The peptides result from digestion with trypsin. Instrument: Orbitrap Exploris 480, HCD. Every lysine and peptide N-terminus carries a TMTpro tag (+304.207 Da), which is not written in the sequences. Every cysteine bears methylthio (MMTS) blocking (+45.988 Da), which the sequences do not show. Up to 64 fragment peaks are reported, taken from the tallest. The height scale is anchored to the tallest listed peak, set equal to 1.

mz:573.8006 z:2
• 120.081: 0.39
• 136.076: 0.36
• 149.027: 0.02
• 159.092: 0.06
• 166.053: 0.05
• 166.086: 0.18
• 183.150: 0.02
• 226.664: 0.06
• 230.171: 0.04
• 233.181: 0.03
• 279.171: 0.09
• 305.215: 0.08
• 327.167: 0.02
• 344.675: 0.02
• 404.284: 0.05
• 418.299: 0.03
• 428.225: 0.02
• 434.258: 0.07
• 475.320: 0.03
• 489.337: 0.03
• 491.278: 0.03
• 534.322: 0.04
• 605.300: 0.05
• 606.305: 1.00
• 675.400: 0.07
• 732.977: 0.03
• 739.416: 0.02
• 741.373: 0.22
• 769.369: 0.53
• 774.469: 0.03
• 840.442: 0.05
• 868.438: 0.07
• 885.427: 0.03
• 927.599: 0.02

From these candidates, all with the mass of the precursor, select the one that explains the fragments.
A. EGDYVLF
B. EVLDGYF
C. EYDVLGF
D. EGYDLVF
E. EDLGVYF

Chosen: A (EGDYVLF). How many b and y ions match? 7 for A, 2 for B, 2 for C, 4 for D and 3 for E.

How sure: confident, 98%
Peak annotations: b_3 (606.305), b_4 (769.369), immonium F (120.081), immonium Y (136.076), a_4 (741.373), y_1 (166.086), y_2 (279.171), intact tag (305.215), b_1 (434.258), b_5 (868.438), a_5 (840.442), b_2 (491.278)